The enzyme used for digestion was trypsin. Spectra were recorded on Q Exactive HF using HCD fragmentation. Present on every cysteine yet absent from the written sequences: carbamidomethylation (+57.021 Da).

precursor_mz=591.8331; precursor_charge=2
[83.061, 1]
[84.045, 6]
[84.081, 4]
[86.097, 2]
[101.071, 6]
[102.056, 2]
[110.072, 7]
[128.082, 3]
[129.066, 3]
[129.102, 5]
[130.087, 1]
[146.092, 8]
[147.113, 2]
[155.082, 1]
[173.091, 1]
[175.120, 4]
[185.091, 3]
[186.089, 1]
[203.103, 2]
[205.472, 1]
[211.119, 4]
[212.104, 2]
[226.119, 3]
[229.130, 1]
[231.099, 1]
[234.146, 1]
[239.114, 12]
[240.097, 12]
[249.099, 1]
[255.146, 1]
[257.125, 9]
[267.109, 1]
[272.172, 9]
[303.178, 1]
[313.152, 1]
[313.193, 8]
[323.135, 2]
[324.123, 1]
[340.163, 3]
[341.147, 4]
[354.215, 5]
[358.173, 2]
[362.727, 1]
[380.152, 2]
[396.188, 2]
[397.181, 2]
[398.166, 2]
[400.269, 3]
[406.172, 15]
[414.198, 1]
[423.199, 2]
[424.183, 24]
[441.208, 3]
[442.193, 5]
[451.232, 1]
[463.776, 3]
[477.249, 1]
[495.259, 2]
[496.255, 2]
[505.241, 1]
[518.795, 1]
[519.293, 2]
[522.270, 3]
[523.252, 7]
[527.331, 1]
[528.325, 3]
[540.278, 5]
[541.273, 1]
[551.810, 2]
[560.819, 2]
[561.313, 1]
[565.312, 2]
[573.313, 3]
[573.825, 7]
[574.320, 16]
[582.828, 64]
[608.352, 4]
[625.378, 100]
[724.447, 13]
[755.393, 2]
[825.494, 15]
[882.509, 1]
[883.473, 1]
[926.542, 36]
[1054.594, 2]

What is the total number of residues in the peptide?
The peptide is 10 residues long.

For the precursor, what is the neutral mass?
1181.652 Da; that is (m/z − 1.00728) times 2.

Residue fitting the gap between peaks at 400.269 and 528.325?
The observed gap, 128.056, agrees with the residue mass of glutamine (Q), 128.059.

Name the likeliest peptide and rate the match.
QQTTVPQKPR, probability 99%

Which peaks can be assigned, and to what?
84.045  imm(Q-NH3)
84.081  imm(K-NH3)
101.071  a1
175.120  y1
185.091  int(TT-H2O)
203.103  int(TT)
226.119  int(PQ)
229.130  a2
239.114  b2-H2O
240.097  b2-NH3
255.146  y2-NH3
257.125  b2
272.172  y2
313.193  y5^2+
340.163  b3-H2O
341.147  b3-NH3
354.215  y6-NH3^2+
358.173  b3
362.727  y6^2+
400.269  y3
441.208  b4-H2O
442.193  b4-NH3
463.776  y8^2+
518.795  y9-H2O^2+
519.293  y9-NH3^2+
528.325  y4
540.278  b5-H2O
582.828  p-H2O^2+
608.352  y5-NH3
625.378  y5
724.447  y6
825.494  y7
926.542  y8
1054.594  y9

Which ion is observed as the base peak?
Identity of m/z 625.378: y5 - the last 5 residues (PQKPR), charge 1+.

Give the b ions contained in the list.
b2 and b3.